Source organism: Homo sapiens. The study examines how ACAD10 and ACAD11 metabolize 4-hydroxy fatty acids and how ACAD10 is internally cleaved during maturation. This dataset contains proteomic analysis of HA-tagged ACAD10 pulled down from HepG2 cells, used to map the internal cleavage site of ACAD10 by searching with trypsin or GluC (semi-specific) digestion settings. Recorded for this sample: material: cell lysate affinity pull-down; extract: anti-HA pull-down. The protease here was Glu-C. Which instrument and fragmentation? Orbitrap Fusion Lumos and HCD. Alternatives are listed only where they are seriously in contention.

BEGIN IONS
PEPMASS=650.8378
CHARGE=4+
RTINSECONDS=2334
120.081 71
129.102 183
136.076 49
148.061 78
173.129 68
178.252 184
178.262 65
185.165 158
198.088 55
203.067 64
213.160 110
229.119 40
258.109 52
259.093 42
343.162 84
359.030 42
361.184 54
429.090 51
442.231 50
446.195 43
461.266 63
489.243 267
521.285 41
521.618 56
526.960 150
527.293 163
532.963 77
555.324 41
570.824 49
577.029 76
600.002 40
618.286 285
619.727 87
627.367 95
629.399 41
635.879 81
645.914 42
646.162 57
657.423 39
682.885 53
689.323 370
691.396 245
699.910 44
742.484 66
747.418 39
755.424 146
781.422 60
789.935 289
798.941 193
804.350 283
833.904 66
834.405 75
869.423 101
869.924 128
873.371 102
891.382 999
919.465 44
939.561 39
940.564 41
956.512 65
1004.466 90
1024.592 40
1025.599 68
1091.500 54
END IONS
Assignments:
  148.061 y1
  361.184 y3
  489.243 y4
  618.286 y5
  689.323 y6
  804.350 y7
  891.382 y8
  446.195 y8^2+
  1004.466 y9
  1091.500 y10
  229.119 b2
  343.162 b3
  442.231 b4
  939.561 b8
  570.824 b10^2+
  627.367 b11^2+
  691.396 b12^2+
  461.266 b12^3+
  755.424 b13^2+
  798.941 b14^2+
  532.963 b14^3+
  956.512 b17^2+
  873.371 y8-H2O
  682.885 b12-NH3^2+
  789.935 b14-H2O^2+
  203.067 int(SD)
  258.109 int(EQ)
  940.564 b8 iso1
Proposed sequence: IDNVKKQISNLQQSISDAEQRGE (0.99)
Modifications: none | Elemental formula: C107H182N34O41 | Monoisotopic mass: 2599.3202 Da | Mass error: +0.7 ppm | Share of listed intensity explained: 61% | Backbone bonds with an ion: 16 of 22 | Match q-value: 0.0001 | Species: Homo sapiens | Neutral mass: 2599.322 Da | Order taken from the database: I1-D2, K5-I8, S9-N10, R21-G22